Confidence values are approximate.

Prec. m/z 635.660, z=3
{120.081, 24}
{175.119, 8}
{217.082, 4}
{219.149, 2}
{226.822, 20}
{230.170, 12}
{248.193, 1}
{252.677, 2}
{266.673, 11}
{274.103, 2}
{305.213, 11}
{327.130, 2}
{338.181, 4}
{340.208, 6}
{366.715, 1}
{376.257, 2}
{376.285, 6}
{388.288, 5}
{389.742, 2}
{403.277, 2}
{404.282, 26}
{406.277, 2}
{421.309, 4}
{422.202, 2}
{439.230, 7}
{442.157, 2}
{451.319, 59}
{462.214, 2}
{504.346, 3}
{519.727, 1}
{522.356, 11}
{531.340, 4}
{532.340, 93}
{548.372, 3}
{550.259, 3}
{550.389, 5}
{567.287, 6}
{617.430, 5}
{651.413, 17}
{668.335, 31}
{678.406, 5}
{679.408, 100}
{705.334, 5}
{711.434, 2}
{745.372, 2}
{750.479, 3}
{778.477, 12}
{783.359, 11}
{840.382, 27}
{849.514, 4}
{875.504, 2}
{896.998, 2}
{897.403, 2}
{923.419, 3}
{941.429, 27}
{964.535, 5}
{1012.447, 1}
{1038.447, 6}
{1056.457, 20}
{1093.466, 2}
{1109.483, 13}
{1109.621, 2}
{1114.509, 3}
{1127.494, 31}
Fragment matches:
m/z 175.119: y1
m/z 338.181: y2
m/z 439.230: y3
m/z 567.287: y4
m/z 668.335: y5
m/z 783.359: y6
m/z 840.382: y7
m/z 941.429: y8
m/z 1056.457: y9
m/z 1127.494: y10
m/z 404.282: b1
m/z 532.340: b2
m/z 679.408: b3
m/z 778.477: b4
m/z 849.514: b5
m/z 964.535: b6
m/z 422.202: y3-NH3
m/z 550.259: y4-NH3
m/z 923.419: y8-H2O
m/z 462.214: y8-H2O++
m/z 1038.447: y9-H2O
m/z 519.727: y9-H2O++
m/z 1109.483: y10-H2O
m/z 376.285: a1
m/z 504.346: a2
m/z 651.413: a3
m/z 750.479: a4
m/z 217.082: int DT
m/z 274.103: int DTG
m/z 120.081: imm(F)
m/z 305.213: whole tag
Rank 1: (tmtpro)-VQFVADTGDTQTYR, confident
Elemental formula: C77[13C]7H130N20[15N]2O28
Calculated mass: 1903.9600 Da
Explained intensity: 73%
Backbone bonds with an ion: 13 of 13
Protein: Membrane-bound lytic murein transglycosylase D (mltD, Q6MNV5)
Species: Bdellovibrio bacteriovorus
Observed mass: 1903.958 Da
Order not fixed by the main ion series: none

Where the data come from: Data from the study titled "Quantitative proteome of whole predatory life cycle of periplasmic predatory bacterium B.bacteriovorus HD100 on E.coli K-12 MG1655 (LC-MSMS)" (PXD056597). Source organism: Bdellovibrio bacteriovorus HD100. Sample conditions: strain: HD100 and K-12 MG1655; material: cell pellet; genotype: wild type; medium: Ca/HEPES buffer. The enzyme used for digestion was trypsin. MS instrument: Orbitrap Fusion Lumos.